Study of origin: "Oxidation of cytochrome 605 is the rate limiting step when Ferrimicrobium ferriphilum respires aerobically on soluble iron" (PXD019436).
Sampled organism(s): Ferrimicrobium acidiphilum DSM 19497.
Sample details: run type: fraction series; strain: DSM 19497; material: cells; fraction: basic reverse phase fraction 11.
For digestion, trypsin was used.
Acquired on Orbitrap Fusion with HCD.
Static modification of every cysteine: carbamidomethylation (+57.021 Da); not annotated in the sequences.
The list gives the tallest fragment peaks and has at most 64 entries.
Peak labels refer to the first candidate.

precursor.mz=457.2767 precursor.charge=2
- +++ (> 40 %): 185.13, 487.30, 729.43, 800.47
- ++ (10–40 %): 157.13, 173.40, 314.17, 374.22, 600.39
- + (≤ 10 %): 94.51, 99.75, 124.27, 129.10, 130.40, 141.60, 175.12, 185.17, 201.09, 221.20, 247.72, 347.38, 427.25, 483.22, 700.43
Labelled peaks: 175.12: y1 +R; 374.22: y3 +AQ; 487.30: y4 +L; 600.39: y5 +I; 729.43: y6 +E; 800.47: y7 +A; 185.13: b2 +IA; 314.17: b3 +E; 427.25: b4 +I; 157.13: a2; 201.09: internal AE
What it could be:
- IAEILAQR [near certain, 99%]
Mods: none
Elemental formula: C40H72N12O12
Error: -0.5 ppm
Protein's organism: Ferrimicrobium acidiphilum
Observed mass: 912.539 Da
Order taken from the database: A6-Q7